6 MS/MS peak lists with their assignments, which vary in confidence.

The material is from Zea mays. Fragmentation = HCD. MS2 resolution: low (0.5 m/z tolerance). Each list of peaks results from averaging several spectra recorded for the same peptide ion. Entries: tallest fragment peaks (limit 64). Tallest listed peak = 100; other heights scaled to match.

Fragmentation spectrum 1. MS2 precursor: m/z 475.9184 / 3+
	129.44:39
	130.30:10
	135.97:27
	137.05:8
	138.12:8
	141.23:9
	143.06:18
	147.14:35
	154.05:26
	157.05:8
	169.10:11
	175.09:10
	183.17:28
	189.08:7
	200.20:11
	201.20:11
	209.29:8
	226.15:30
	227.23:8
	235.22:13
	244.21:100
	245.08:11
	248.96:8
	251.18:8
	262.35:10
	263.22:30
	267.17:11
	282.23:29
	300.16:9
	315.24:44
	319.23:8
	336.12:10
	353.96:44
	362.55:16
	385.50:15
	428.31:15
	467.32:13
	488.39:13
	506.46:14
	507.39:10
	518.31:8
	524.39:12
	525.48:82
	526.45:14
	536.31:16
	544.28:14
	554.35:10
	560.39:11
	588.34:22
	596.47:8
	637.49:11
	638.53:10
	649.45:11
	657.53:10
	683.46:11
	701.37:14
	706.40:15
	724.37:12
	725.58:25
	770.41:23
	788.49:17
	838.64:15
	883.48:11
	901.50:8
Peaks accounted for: 147.14 [y_1 +K], 244.21 [y_2 +P], 315.24 [y_3 +A], 428.31 [y_4 +I], 525.48 [y_5 +P], 263.22 [y_5²⁺], 725.58 [y_7 +SI], 838.64 [y_8 +L], 488.39 [y_9²⁺ +H], 596.47 [y_11²⁺ +SE], 235.22 [b_2 +SM[+15.9949]], 588.34 [b_5 +SEH], 701.37 [b_6 +L], 788.49 [b_7 +S], 901.50 [b_8 +I], 770.41 [b_7-H2O], 883.48 [b_8-H2O], 526.45 [y_5 13C]
Suggested sequence: SM[+15.9949]SEHLSIPIAPK
Confidence: 0.99
Chemical formula: C62H104N16O20S
Order not shown by the fragments: S1-M2, S3-E4

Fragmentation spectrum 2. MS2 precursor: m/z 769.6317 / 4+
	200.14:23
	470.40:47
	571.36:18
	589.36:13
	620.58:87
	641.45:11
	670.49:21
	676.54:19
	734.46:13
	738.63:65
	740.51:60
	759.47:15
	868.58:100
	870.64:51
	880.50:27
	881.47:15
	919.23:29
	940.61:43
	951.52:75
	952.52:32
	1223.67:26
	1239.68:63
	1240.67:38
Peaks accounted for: 880.50 [y_7], 951.52 [y_8 +A], 676.54 [y_12²⁺], 740.51 [b_6], 868.58 [b_7 +Q], 470.40 [b_8²⁺ +A], 1239.68 [b_11 +QGD], 620.58 [b_11²⁺], 919.23 [y_17²⁺ or b_17-NH3²⁺], 881.47 [y_7 13C], 952.52 [y_8 13C], 1240.67 [b_11 13C]
Suggested sequence: VLVHQYQAQGDVVVTSEDGVAM[+15.9949]VESDRK
Confidence: 0.90
Chemical formula: C130H211N37O47S
Order not shown by the fragments: V1-Y6, Q9-D11, V12-S16, E17-V20, M22-K28

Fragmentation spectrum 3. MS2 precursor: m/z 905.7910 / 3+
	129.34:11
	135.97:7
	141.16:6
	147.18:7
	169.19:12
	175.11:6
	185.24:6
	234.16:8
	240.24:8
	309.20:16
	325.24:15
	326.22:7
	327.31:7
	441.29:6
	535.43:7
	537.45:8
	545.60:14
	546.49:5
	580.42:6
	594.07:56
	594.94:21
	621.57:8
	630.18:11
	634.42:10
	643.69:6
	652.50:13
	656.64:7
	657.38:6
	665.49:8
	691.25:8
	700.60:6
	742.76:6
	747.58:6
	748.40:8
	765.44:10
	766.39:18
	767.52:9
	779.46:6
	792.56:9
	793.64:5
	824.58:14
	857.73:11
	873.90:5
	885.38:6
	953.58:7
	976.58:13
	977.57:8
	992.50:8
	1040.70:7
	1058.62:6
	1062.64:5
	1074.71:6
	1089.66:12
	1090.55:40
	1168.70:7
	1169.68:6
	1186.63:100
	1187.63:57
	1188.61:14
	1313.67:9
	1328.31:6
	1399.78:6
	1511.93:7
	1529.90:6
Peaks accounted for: 147.18 [y_1 +K], 234.16 [y_2 +S], 535.43 [y_5 +GDE], 634.42 [y_6 +V], 792.56 [y_8 +SA], 992.50 [y_10 +TV], 1089.66 [y_11 +P], 1186.63 [y_12 +P], 594.07 [y_12²⁺], 326.22 [b_3 +STH], 766.39 [b_7], 976.58 [b_9 +PL], 1090.55 [b_10 +N], 630.18 [b_12²⁺ +PA], 665.49 [b_13²⁺ +A], 1529.90 [b_15 +SL], 748.40 [b_7-H2O], 1399.78 [b_14-NH3], 953.58 [b_19-H2O²⁺], 1062.64 [a_10], 545.60 [y_11²⁺ or b_10²⁺], 767.52 [b_7 13C], 793.64 [y_8 13C], 977.57 [b_9 13C]
Suggested sequence: STHPQSQPLNPAASLPPTVSAVGDESK
Confidence: 0.99
Chemical formula: C116H187N33O42
Order not shown by the fragments: S1-H3, P4-Q7, P8-L9, P11-A12, S14-L15, T18-V19, S20-A21, G23-E25

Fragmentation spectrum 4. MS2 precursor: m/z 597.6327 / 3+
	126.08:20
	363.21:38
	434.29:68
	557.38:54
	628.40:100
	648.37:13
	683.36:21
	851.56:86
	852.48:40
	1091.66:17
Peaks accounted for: 1091.66 [y_11], 851.56 [y_9-H3PO4]
Suggested sequence: VDPPPPPAAPVS[+79.9663]PAAATR
Confidence: 0.50
Next best: VDPPPPPAAPVSPAAAT[+79.9663]R (0.10); other (0.40)
The fragments leave the site open.

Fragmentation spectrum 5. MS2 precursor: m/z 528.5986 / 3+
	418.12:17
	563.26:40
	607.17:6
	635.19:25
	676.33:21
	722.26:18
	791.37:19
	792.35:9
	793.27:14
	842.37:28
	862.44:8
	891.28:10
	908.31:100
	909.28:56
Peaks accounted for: 563.26 [y_4], 676.33 [y_5 +L], 791.37 [y_6 +D], 862.44 [y_7 +A], 635.19 [b_5], 722.26 [b_6 +S], 793.27 [b_7 +A], 908.31 [b_8 +D], 891.28 [b_8-NH3], 607.17 [a_5], 418.12 [b_3-NH3 or y_3-NH3], 792.35 [y_6 13C], 909.28 [b_8 13C]
Suggested sequence: RYDEASADLKPYR
Confidence: 0.90
Chemical formula: C69H106N20O23
Order not shown by the fragments: R1-A5, K10-R13

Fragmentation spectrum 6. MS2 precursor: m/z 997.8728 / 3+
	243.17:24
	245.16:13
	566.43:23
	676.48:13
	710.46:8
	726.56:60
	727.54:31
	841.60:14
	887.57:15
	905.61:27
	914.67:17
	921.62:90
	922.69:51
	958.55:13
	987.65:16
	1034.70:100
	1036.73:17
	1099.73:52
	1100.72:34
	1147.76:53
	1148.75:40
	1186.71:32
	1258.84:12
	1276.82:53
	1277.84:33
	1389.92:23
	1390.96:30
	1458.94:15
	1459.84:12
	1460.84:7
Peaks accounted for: 921.62 [y_8], 1034.70 [y_9 +L], 1147.76 [y_10 +L], 1276.82 [y_11 +E], 1389.92 [y_12 +L], 726.56 [b_6], 1099.73 [b_9 +PYL], 1186.71 [b_10 +S], 1258.84 [y_11-H2O], 958.55 [a_8], 1458.94 [b_14 or y_13-H2O], 727.54 [b_6 13C], 922.69 [y_8 13C], 1100.72 [b_9 13C], 1148.75 [y_10 13C], 1277.84 [y_11 13C]
Suggested sequence: VLDEIRPYLSGTGGGSLELLQIDGYVVK
Confidence: 0.90
Chemical formula: C135H219N33O43
Order not shown by the fragments: V1-R6, P7-L9, G11-S16, Q21-K28